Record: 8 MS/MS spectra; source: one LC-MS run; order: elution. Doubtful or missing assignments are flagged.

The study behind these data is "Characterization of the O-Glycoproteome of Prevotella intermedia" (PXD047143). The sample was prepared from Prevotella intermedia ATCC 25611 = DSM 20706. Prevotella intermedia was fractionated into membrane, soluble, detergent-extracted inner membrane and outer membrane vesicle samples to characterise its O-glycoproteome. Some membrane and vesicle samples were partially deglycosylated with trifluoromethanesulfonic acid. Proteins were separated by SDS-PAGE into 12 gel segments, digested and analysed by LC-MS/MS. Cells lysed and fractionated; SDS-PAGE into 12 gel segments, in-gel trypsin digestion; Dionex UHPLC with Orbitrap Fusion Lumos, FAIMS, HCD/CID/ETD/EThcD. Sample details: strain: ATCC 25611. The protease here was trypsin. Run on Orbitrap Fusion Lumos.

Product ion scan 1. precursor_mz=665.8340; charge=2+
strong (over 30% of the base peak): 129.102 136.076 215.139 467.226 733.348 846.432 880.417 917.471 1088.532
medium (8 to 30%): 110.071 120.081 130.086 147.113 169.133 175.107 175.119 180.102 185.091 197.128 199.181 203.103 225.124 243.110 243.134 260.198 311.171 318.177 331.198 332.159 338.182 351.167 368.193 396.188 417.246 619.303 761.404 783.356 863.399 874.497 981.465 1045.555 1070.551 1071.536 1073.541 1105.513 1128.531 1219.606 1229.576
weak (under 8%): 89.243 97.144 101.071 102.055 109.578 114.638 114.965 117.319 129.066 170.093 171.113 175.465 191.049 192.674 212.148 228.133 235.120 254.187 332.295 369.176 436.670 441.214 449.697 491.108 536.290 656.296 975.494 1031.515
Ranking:
#1 EIGNAINSDVE(+14.02)R: good, 90%
Assigned peaks: a1 at 102.06; int IG at 171.11; y1 at 175.12; a2 at 215.14; b2-H2O at 225.12; int IN at 228.13; int GNA at 243.11; b2 at 243.13; y2 at 318.18; b4-H2O at 396.19; y3 at 417.25; b5-H2O at 467.23; y5 at 619.30; y6 at 733.35; y7 at 846.43; y8 at 917.47; y9 at 1031.52; y10 at 1088.53

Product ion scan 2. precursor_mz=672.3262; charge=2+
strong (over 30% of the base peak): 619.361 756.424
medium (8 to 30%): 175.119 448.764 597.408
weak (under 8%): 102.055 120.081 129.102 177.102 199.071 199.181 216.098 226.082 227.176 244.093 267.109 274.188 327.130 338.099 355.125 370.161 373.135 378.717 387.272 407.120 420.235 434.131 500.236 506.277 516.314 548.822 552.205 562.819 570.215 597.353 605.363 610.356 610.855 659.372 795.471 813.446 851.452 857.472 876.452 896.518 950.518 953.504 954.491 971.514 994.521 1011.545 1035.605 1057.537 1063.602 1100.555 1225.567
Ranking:
#1 ENENTPE(+14.02)ELVR: good, 85%
Assigned peaks: a1 at 102.06; y1 at 175.12; a2 at 216.10; b2-H2O at 226.08; b2 at 244.09; y2 at 274.19; b3-H2O at 355.13; int PE(+14.02)E at 370.16; b3 at 373.14; y6++ at 378.72; y3 at 387.27; y7-H2O++ at 420.24; y4 at 516.31; b5-H2O at 570.22; y5 at 659.37; y6 at 756.42; y7 at 857.47; y8-H2O at 953.50; y8-NH3 at 954.49; y8 at 971.51; y9 at 1100.56

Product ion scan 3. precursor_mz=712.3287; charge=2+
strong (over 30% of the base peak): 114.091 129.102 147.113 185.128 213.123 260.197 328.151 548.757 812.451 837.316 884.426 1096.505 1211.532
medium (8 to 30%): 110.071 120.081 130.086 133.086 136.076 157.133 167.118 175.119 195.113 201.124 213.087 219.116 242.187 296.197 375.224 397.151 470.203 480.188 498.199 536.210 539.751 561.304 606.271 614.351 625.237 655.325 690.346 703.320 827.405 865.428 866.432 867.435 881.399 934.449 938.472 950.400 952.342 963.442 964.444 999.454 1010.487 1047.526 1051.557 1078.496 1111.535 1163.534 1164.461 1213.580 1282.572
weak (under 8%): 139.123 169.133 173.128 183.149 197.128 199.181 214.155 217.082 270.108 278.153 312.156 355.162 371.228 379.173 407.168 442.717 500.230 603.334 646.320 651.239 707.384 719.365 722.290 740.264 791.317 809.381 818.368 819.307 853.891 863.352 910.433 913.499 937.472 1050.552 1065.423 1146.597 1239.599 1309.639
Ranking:
#1 (+42.01)-VADPDGHEWDLK: good, 90%
Assigned peaks: H immonium at 110.07; a1 at 114.09; y1-H2O at 129.10; y1-NH3 at 130.09; y1 at 147.11; a2 at 185.13; b2-H2O at 195.11; int DP at 213.09; b2 at 213.12; y2-H2O at 242.19; y2 at 260.20; int PDG at 270.11; b3 at 328.15; y3 at 375.22; int PDGH at 407.17; y7++ at 442.72; y8++ at 500.23; int PDGHE at 536.21; y9-H2O++ at 539.75; y9++ at 548.76; y4 at 561.30; y10++ at 606.27; y5 at 690.35; p-H2O++ at 703.32; int PDGHEW at 722.29; y6 at 827.41; b8 at 863.35; y7 at 884.43; y8 at 999.45; y9-H2O at 1078.50; y9 at 1096.51; b10 at 1164.46; y10 at 1211.53; y11 at 1282.57

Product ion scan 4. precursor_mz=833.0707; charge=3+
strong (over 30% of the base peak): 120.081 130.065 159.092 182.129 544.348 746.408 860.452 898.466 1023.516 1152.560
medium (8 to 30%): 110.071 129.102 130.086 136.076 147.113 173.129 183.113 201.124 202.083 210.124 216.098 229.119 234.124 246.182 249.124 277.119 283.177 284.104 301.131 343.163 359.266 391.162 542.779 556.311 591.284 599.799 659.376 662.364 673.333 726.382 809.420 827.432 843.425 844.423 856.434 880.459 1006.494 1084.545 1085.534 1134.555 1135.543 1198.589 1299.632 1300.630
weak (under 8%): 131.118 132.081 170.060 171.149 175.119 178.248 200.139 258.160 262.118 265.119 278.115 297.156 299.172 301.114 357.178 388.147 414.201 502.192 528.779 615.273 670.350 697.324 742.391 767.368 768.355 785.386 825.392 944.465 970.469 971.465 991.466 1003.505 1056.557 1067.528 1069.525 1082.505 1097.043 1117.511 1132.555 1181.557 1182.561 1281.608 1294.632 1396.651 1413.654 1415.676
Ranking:
#1 IDNPK(+57.02)TTAWNFEYNSDGQLVK: fair, 70%
Assigned peaks: F immonium at 120.08; y1-H2O at 129.10; y1-NH3 at 130.09; Y immonium at 136.08; y1 at 147.11; W immonium at 159.09; a2 at 201.12; int NS at 202.08; b2 at 229.12; int NF-CO at 234.12; y2 at 246.18; int FE-CO at 249.12; int NF at 262.12; int FE at 277.12; int YN at 278.12; int PK(+57.02) at 283.18; int GQL at 299.17; int DGQ at 301.11; int WN at 301.13; b3 at 343.16; y3 at 359.27; int SDGQ at 388.15; int NFE at 391.16; int DGQL at 414.20; b9++ at 542.78; y5 at 544.35; int PK(+57.02)TTA at 556.31; b10-NH3++ at 591.28; b10++ at 599.80; y6 at 659.38; b11++ at 673.33; b6 at 726.38; int PK(+57.02)TTAW at 742.39; y7 at 746.41; b7-H2O at 809.42; b7 at 827.43; y8-NH3 at 843.43; y8 at 860.45; b8-H2O at 880.46; b8 at 898.47; y9-NH3 at 1006.49; y9 at 1023.52; a9 at 1056.56; b9-NH3 at 1067.53; y18-NH3++ at 1069.53; b9 at 1084.55; b19-H2O++ at 1117.51; y10-H2O at 1134.56; y10 at 1152.56; b10-NH3 at 1181.56; b10-NH3 iso1 at 1182.56; b10 at 1198.59; y11-H2O at 1281.61; y11 at 1299.63; y11 iso1 at 1300.63; y12-NH3 at 1396.65

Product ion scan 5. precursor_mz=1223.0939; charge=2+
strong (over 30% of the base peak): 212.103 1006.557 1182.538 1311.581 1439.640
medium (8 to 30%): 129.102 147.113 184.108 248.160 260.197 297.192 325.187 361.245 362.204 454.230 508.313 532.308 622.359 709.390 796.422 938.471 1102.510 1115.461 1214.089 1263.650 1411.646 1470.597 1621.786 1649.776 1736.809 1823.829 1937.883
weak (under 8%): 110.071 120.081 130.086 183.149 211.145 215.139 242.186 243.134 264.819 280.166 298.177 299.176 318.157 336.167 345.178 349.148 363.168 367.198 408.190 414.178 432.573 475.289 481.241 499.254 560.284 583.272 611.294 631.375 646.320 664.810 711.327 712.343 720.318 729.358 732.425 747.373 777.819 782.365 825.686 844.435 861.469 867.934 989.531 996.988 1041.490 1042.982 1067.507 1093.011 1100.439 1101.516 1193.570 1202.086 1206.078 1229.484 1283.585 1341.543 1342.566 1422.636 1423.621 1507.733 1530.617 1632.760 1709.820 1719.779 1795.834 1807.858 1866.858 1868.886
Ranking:
#1 (+26.02)-NAIEEQAREDEQPLSSNFTLK: good, 85%
Assigned peaks: F immonium at 120.08; y1-H2O at 129.10; y1-NH3 at 130.09; y1 at 147.11; int PL-CO at 183.15; a2 at 184.11; int PL at 211.15; b2 at 212.10; int TL at 215.14; y2-H2O at 242.19; int IE at 243.13; y2 at 260.20; int PLS-H2O at 280.17; a3 at 297.19; int PLS at 298.18; b3 at 325.19; int SNF at 349.15; y3 at 361.25; int NFT at 363.17; b4 at 454.23; int PLSSN at 499.25; y4 at 508.31; b5 at 583.27; y5 at 622.36; int PLSSNF at 646.32; y6 at 709.39; b6 at 711.33; b12++ at 720.32; b7 at 782.37; y7 at 796.42; y15++ at 867.93; b8 at 938.47; y9-NH3 at 989.53; y9 at 1006.56; b18++ at 1042.98; b9 at 1067.51; b10 at 1182.54; p-H2O++ at 1214.09; y11 at 1263.65; a11 at 1283.59; b11 at 1311.58; a12 at 1411.65; b12 at 1439.64; y13 at 1507.73; a14 at 1621.79; b14-NH3 at 1632.76; b14 at 1649.78; b15-NH3 at 1719.78; b15 at 1736.81; a16 at 1795.83; b16 at 1823.83; b17 at 1937.88

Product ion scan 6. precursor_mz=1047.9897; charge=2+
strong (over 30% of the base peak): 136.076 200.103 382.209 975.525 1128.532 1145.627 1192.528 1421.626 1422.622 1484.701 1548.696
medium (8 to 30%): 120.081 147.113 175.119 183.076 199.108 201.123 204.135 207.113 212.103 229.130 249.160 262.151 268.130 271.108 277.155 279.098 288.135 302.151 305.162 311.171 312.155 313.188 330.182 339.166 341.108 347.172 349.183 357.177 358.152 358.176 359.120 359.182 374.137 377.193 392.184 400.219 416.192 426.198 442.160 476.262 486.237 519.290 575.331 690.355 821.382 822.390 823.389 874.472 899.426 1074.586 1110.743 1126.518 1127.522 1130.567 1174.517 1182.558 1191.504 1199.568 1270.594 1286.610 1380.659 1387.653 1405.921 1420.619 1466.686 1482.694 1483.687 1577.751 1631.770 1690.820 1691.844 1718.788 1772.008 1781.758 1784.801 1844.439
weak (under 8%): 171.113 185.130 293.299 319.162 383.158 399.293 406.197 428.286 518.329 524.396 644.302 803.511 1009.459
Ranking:
#1 AQISFPTSAPM(+15.99)EEDVVW(+15.99)R: good, 90%
Assigned peaks: F immonium at 120.08; y1 at 175.12; b2-NH3 at 183.08; b2 at 200.10; b3 at 313.19; int PTSA at 357.18; y2-H2O at 359.18; int PM(+15.99)E at 374.14; y2 at 377.19; b4-H2O at 382.21; b4 at 400.22; y3 at 476.26; y4 at 575.33; y5 at 690.36; y9-CH4SO at 1128.53; y9-H2O at 1174.52; y9 at 1192.53; y10-CH4SO at 1199.57; y11-CH4SO at 1286.61; y12-CH4SO at 1387.65; y13-CH4SO at 1484.70; y13 at 1548.70; y14-CH4SO at 1631.77; b16 at 1718.79

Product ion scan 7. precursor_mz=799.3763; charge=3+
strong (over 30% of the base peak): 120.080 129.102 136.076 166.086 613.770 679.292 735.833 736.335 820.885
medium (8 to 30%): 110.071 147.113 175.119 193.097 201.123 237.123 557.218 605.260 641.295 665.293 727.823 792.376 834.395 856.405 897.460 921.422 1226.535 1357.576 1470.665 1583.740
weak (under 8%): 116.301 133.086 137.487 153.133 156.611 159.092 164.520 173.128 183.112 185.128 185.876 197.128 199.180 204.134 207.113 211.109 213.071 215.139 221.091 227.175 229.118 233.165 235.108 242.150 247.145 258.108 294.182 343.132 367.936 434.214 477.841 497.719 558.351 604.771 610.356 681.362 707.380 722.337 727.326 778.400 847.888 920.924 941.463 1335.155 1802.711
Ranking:
#1 FLHANHNYNDMLLGAEVGYAF: firm, 99%
Assigned peaks: H immonium at 110.07; F immonium at 120.08; Y immonium at 136.08; y1 at 166.09; int GY-CO at 193.10; int LL-CO at 199.18; int EV-CO at 201.12; int YA-CO at 207.11; int EV-H2O at 211.11; int GY at 221.09; int LL at 227.18; int EV at 229.12; a2 at 233.17; int YA at 235.11; y2 at 237.12; int LGA at 242.15; int GAE at 258.11; b10-H2O++ at 604.77; b10-NH3++ at 605.26; b10++ at 613.77; b11++ at 679.29; b12-NH3++ at 727.33; b12-NH3++ iso1 at 727.82; b12++ at 735.83; b12++ iso1 at 736.34; b13++ at 792.38; b14++ at 820.89; b7 at 834.40; b15-NH3++ at 847.89; b15++ at 856.41; b16++ at 920.92; b16++ iso1 at 921.42; b10 at 1226.54; b11 at 1357.58; b12 at 1470.67; b13 at 1583.74

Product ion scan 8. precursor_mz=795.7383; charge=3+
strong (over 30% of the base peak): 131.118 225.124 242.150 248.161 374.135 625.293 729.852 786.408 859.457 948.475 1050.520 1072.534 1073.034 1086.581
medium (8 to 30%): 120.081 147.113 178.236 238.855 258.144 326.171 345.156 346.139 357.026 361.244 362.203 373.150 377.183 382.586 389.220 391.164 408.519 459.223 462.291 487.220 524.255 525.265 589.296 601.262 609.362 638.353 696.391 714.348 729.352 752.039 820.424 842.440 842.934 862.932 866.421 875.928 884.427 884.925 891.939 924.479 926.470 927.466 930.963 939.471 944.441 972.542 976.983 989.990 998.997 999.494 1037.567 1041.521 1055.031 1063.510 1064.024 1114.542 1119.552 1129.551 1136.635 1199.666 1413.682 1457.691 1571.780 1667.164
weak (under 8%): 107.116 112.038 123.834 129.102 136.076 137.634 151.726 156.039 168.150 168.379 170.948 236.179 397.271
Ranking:
#1 IQFTPDLLPADVIGTQIYSQK, carrying a calcium ion in place of two protons (+37.947 Da) at an undetermined site: good, 90%
Assigned peaks: F immonium at 120.08; y1-H2O at 129.10; Y immonium at 136.08; y1 at 147.11; b2-NH3 at 225.12; b2 at 242.15; y2-NH3 at 258.14; int PDL at 326.17; y3 at 362.20; int QFT at 377.18; b3 at 389.22; y4 at 525.27; y5 at 638.35; y13++ at 729.35; y13++ iso1 at 729.85; y15++ at 842.44; y15++ iso1 at 842.93; y8 at 924.48; y17-H2O++ at 939.47; y17++ at 948.48; y18-H2O++ at 989.99; y18++ at 999.00; y18++ iso1 at 999.49; y9 at 1037.57; y19-NH3++ at 1064.02; y19++ at 1072.53; y19++ iso1 at 1073.03; y10 at 1136.64; y13 at 1457.69